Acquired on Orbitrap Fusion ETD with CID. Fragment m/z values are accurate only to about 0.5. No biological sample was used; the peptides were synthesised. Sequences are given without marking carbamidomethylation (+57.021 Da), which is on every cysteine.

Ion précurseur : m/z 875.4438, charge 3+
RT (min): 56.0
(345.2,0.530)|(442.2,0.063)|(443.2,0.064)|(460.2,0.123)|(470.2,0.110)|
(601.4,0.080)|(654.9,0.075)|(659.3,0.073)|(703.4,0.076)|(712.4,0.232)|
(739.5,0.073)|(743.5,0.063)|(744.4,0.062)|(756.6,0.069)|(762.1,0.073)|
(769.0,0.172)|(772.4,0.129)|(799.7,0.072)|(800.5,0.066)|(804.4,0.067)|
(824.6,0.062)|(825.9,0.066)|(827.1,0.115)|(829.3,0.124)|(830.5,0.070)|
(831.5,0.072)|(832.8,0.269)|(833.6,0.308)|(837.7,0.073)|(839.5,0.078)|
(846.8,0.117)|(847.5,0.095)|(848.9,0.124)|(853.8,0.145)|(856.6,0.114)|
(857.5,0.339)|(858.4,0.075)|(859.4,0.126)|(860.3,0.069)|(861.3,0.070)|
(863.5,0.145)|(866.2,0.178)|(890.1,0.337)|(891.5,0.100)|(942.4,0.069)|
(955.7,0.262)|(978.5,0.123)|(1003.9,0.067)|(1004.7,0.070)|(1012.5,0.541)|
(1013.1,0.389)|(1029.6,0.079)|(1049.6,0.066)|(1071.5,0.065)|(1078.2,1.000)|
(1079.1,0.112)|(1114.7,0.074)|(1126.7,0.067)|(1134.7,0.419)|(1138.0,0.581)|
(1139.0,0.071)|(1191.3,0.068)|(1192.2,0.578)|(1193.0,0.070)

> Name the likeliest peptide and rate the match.
LQDLMNMLELDSSGHLDGPGGAILK 0.99

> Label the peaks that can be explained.
470.2 = b4 | 601.4 = b5 | 654.9 = y14²⁺ | 712.4 = y8 or y15²⁺ | 769.0 = y16²⁺ | 829.3 = b7-NH3 | 830.5 = b7-NH3 iso1 | 833.6 = y17²⁺ | 890.1 = y18²⁺ | 955.7 = y19²⁺ | 1012.5 = y20²⁺ | 1071.5 = b9-NH3 | 1078.2 = y21²⁺ | 1126.7 = b22²⁺ | 1134.7 = y12 or y22²⁺ | 1192.2 = y23²⁺

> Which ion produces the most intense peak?
m/z 1078.2 is due to y21²⁺, that is, the last 21 residues (MNMLELDSSGHLDGPGGAILK), charge 2+.

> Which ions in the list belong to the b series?
b4, b5 and b22.

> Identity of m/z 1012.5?
At m/z 1012.5: y20²⁺, corresponding to the last 20 residues (NMLELDSSGHLDGPGGAILK), charge 2+.

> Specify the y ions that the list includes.
y14, y16, y17, y18, y19, y20, y21 and y23.